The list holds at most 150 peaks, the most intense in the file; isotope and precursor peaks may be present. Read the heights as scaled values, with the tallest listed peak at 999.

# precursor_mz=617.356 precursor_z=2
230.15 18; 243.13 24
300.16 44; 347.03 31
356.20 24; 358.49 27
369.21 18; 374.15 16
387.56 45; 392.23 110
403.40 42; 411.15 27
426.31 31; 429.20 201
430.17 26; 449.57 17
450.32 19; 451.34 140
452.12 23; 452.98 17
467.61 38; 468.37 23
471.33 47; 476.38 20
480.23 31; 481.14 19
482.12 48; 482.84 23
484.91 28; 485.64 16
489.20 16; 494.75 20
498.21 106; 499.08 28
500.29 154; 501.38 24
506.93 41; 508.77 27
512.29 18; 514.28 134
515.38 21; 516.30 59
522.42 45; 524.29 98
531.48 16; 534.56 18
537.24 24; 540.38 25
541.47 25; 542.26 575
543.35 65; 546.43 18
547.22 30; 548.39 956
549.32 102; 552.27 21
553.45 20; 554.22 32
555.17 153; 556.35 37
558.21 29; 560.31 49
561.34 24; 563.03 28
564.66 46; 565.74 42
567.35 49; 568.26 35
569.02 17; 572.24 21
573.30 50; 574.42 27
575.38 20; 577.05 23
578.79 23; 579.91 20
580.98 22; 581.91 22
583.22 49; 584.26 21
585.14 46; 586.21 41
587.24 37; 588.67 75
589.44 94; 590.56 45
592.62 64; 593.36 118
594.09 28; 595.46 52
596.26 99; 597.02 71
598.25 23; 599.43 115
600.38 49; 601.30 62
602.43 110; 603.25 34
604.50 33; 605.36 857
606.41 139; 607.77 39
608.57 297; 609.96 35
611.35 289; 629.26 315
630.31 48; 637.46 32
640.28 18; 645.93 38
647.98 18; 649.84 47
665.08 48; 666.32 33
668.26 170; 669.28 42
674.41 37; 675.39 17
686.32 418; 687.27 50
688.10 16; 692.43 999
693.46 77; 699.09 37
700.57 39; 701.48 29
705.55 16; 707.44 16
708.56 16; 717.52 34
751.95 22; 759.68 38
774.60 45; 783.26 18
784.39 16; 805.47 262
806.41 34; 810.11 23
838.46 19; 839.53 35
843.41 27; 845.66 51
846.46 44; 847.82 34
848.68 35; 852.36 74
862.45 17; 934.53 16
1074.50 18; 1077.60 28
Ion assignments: 451.34 y1, 548.39 y2, 605.36 y3, 692.43 y4, 805.47 y5, 300.16 b3, 429.20 b4, 542.26 b5, 629.26 b6, 686.32 b7, 674.41 y4-H2O, 411.15 b4-H2O, 611.35 b6-H2O, 668.26 b7-H2O, 514.28 a5, 524.29 b5-H2O or y7++, 608.57 precursor-H2O++, 430.17 b4 iso1, 543.35 b5 iso1, 549.32 y2 iso1, 606.41 y3 iso1, 630.31 b6 iso1, 669.28 b7-H2O iso1, 687.27 b7 iso1, 693.46 y4 iso1, 806.41 y5 iso1
Putative IDs: {"ADIEISGPK[+304.2071]": "almost certain, 99%"}
PTMs: a TMTpro tag on K9; Chemical formula: C48[13C]7H93N11[15N]2O18; Bond coverage: 6 of 8; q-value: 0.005; Protein match: Neuroblast differentiation-associated protein AHNAK (AHNAK, Q09666); Location: 4343-4351; Measured neutral mass: 1232.697 Da; Order not shown by the fragments: A1-I3

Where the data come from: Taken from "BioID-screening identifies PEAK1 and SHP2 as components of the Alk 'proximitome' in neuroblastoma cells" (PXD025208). Species sampled: Homo sapiens. The sample: strain: neuroblastoma cell line expressing inducible ALK-BirA*; material: cells; extract: streptavidin pull-down of biotinylated proteins. Protease used: trypsin. Fragmentation: CID; instrument: Orbitrap Fusion Lumos. Fragments were measured at unit resolution, so match them within 0.5 m/z.